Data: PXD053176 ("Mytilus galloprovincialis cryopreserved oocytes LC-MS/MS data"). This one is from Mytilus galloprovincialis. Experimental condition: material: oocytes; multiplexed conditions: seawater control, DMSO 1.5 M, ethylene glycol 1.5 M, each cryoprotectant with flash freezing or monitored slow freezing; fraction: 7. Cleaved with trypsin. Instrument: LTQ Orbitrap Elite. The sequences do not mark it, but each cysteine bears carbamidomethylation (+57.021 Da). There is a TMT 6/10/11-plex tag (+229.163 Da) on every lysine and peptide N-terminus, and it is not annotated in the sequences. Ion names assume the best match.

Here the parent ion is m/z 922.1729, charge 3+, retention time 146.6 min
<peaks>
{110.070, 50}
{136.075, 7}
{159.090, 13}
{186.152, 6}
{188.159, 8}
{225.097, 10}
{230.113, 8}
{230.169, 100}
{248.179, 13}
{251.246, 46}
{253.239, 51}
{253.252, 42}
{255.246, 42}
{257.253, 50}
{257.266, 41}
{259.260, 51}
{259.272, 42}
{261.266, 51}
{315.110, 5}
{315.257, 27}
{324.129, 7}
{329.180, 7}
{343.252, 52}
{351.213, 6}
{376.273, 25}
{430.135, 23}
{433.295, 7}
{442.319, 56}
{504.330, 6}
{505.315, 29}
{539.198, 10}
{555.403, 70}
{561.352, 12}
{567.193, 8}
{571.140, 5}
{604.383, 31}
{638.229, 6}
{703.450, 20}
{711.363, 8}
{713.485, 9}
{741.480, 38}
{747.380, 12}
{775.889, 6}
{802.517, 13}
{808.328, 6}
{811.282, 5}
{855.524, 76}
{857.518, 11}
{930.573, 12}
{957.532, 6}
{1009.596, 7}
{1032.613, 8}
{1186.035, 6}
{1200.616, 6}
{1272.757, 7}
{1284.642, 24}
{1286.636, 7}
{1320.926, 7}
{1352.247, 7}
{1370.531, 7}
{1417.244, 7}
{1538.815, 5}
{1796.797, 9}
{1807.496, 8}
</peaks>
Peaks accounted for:
376.273  y1
505.315  y2
604.383  y3
703.450  y4
802.517  y5
930.573  y6
1272.757  y10
343.252  b1
442.319  b2
555.403  b3
741.480  b4
855.524  b5
1009.596  b7
1284.642  b9
711.363  b10²⁺
315.257  a1
713.485  a4
230.113  internal TQ
315.110  internal PGC
324.129  internal DHA
329.180  internal TQV
430.135  internal PGCD
567.193  internal PGCDH
638.229  internal PGCDHA
110.070  Imm-H
159.090  Imm-W
230.169  intact tag
Likeliest peptide: IVLWNPGCDHAGIATQVVVEK - near certain
Molecular formula: C119[13C]8H204N30[15N]2O34S
Calculated monoisotopic mass: 2763.5148 Da
Matched intensity: 54%
Cleavages seen: 15 of 20
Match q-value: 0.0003
Source protein: valine--tRNA ligase (MGAL_10B045421, A0A8B6H0F3)
Species: Mytilus galloprovincialis